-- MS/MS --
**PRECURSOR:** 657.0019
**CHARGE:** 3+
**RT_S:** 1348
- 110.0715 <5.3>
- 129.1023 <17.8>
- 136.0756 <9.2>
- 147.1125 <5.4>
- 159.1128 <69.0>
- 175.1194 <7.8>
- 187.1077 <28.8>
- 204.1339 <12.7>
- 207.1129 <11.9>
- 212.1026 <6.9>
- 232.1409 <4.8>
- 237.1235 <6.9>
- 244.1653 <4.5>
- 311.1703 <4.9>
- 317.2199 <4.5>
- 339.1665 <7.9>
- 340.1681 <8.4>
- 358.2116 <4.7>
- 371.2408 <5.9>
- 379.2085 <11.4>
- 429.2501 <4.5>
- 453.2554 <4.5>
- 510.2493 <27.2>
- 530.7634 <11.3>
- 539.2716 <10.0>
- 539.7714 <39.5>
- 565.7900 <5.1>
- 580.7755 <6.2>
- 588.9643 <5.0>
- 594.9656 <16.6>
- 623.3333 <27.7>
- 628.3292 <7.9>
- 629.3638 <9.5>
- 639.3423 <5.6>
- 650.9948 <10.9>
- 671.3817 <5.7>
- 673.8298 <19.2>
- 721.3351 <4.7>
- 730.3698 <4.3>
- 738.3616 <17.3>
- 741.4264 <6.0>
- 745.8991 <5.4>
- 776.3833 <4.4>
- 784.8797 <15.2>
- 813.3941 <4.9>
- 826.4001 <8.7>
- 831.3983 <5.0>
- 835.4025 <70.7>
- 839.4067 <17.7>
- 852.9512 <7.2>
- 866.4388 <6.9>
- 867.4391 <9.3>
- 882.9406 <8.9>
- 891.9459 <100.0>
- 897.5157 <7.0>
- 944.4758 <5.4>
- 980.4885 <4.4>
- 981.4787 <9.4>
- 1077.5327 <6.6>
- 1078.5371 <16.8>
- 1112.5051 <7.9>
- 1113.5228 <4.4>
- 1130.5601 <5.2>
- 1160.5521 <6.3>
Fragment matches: 159.1128 a2; 175.1194 y1; 187.1077 b2; 232.1409 y2; 379.2085 y3; 429.2501 b8 2+; 510.2493 y4; 565.7900 b11 2+; 594.9656 y16 3+; 623.3333 y5; 650.9948 prec-H2O 3+; 673.8298 b13 2+; 721.3351 y6-NH3; 730.3698 b14 2+; 738.3616 y6; 784.8797 y14 2+; 826.4001 y15-H2O 2+; 835.4025 y15 2+; 839.4067 y7; 882.9406 y16-H2O 2+; 891.9459 y16 2+; 1112.5051 y10
Sequence: SVITKRGDSGETDLMFGR
Certainty: confident
Could also be: n/a
Chemical formula: C82H137N25O29S
Theoretical neutral mass: 1967.9735 Da
Bond coverage: 11 of 17
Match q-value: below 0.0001
Taxon: Akkermansia muciniphila
Measured neutral mass: 1967.984 Da
Stretches of unproven order: S1-V2, K5-D8, S9-E11

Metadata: Source species: Akkermansia muciniphila ATCC BAA-835. Digestion was done with trypsin. Instrument = Orbitrap Exploris 480; fragmentation = HCD.